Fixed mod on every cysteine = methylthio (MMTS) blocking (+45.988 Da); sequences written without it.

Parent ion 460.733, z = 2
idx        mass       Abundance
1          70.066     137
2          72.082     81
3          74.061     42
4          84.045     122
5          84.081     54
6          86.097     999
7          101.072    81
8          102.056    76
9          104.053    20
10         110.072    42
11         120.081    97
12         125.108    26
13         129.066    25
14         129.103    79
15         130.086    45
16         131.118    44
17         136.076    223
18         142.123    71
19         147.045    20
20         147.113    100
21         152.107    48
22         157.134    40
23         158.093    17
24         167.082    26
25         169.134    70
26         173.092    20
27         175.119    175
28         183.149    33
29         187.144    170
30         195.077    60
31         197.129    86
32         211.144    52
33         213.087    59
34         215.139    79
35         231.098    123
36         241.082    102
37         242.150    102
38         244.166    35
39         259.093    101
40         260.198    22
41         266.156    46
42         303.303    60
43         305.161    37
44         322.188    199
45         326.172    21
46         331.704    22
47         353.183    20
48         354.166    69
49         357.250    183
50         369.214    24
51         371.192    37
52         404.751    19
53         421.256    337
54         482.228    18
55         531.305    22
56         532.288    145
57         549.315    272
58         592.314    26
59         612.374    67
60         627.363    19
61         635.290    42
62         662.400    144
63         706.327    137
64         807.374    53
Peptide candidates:
1. LTACEPLK [very strong]
Molecular formula: C39H69N9O12S2
Calculated monoisotopic mass: 919.4507 Da
Bonds covered: 6 of 7
Organism: Mus musculus
Precursor neutral mass: 919.451 Da
Order taken from the database: C4-E5
Assigned peaks: 70.066 = imm P | 74.061 = imm T | 84.045 = imm E-H2O | 84.081 = imm K-NH3 | 86.097 = imm L/I | 102.056 = imm E | 129.103 = y1-H2O | 130.086 = y1-NH3 | 147.113 = y1 | 187.144 = a2 | 197.129 = b2-H2O | 215.139 = b2 | 260.198 = y2 | 357.250 = y3 | 635.290 = y5 | 706.327 = y6 | 807.374 = y7

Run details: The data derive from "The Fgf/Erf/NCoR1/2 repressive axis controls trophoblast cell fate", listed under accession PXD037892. The sample originates from Mus musculus. Recorded for this sample: strain: TSGFP trophoblast stem cell line; material: trophoblast stem cells; genotype: Tbl1x-3xFlag overexpression; treatment: PD0325901; dose: 3 µM; extract: anti-FLAG co-immunoprecipitation of nuclear extract, on-bead digest; method: Q Exactive HF. Proteolysis: trypsin. The fragmentation method was HCD.